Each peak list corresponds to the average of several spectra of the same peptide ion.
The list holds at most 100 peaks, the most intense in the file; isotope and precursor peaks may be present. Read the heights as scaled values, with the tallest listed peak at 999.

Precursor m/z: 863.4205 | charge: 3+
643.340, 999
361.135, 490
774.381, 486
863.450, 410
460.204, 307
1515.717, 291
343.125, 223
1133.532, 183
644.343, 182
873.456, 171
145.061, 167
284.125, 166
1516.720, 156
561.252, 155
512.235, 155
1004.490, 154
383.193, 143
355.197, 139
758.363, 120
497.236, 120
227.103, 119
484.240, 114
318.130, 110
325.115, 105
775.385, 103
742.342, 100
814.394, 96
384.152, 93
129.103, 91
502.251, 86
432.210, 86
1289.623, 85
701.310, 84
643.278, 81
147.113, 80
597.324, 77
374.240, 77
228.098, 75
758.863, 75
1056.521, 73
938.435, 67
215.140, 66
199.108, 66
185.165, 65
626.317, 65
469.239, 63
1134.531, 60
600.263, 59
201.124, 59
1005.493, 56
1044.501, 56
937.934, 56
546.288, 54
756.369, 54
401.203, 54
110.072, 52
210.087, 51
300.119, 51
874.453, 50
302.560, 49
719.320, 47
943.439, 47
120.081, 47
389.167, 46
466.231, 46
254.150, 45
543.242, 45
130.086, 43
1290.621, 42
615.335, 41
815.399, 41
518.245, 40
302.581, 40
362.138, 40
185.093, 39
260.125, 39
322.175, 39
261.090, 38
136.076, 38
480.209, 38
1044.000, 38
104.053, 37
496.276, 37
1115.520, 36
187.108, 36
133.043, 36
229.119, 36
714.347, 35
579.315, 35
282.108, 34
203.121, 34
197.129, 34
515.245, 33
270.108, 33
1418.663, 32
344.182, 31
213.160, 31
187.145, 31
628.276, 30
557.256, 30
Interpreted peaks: 147.113 -> y1+, 374.240 -> y3+, 546.288 -> y5+, 643.340 -> y6+, 322.175 -> y6++, 774.381 -> y7+, 873.456 -> y8+, 1004.490 -> y9+, 1133.532 -> y10+, 1289.623 -> y12+, 1418.663 -> y13+, 1515.717 -> y14+, 758.363 -> y14++, 318.130 -> b3+, 518.245 -> b5+, 129.103 -> y1-H2O+, 130.086 -> y1-NH3+, 626.317 -> y6-NH3+, 756.369 -> y7-H2O+, 1115.520 -> y10-H2O+, 185.093 -> b2-H2O+, 300.119 -> b3-H2O+, 557.256 -> b6-H2O+, 270.108 -> int. PGD, 284.125 -> int. PEG, 383.193 -> int. PEGV, 384.152 -> int. PGDN, 401.203 -> int. VTGT[+42.0106], 497.236 -> int. PGDNI, 512.235 -> int. PEGVE, 643.278 -> int. PEGVEM, 104.053 -> imm M, 644.343 -> y6+ isotope, 758.863 -> y14++ isotope, 775.385 -> y7+ isotope, 874.453 -> y8+ isotope, 1005.493 -> y9+ isotope, 1134.531 -> y10+ isotope, 1290.621 -> y12+ isotope, 1516.720 -> y14+ isotope
Leading candidate: TTDVTGT[+42.0106]IELPEGVEMVMPGDNIK (confidence 99%)
Mods: acetylation on T7
Elemental formula: C110H182N26O41S2
Theoretical neutral mass: 2587.2397 Da
Explained intensity: 51%
Backbone bonds with an ion: 13 of 23
Residues whose order the peaks leave open: T1-D3, V4-T5, G6-L10, G13-V14, G20-D21, N22-I23

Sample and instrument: Biological source: Escherichia coli. How were the ions fragmented? By HCD.